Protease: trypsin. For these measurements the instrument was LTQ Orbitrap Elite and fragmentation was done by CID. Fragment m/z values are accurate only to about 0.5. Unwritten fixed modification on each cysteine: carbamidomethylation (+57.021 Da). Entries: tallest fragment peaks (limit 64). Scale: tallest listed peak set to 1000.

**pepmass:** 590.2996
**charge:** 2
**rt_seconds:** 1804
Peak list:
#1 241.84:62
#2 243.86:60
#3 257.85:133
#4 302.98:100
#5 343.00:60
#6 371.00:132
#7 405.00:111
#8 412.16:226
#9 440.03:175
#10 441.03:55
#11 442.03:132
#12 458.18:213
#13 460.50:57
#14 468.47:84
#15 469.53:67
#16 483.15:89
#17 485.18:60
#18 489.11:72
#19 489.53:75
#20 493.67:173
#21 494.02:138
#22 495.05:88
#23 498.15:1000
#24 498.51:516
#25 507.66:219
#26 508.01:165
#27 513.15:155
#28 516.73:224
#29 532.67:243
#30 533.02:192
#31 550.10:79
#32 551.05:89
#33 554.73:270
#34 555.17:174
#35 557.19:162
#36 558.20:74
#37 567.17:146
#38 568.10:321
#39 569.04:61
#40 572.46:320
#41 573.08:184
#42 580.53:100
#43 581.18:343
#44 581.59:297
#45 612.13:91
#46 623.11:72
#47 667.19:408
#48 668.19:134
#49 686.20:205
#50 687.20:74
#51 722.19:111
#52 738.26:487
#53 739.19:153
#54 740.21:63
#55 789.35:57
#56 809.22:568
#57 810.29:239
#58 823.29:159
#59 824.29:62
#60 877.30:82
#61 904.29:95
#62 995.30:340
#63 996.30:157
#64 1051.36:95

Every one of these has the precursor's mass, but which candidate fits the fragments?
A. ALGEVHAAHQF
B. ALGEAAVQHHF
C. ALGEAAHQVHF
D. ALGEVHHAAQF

Choice B (ALGEAAVQHHF). The counts of b and y ions that match are 10 for A, 19 for B, 15 for C and 10 for D.

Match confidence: very strong, 99%
Fragment matches: 302.98 y2, 440.03 y3, 568.10 y4, 667.19 y5, 738.26 y6, 809.22 y7, 995.30 y9, 498.15 y9^2, 554.73 y10^2, 371.00 b4, 442.03 b5, 513.15 b6, 612.13 b7, 740.21 b8, 877.30 b9, 507.66 b10^2, 550.10 y4-18, 551.05 y4-17, 489.11 y9-18^2, 722.19 b8-18, 343.00 a4, 485.18 a6, 581.18 precursor-18^2, 441.03 y3 isotope, 569.04 y4 isotope, 668.19 y5 isotope, 739.19 y6 isotope, 810.29 y7 isotope, 996.30 y9 isotope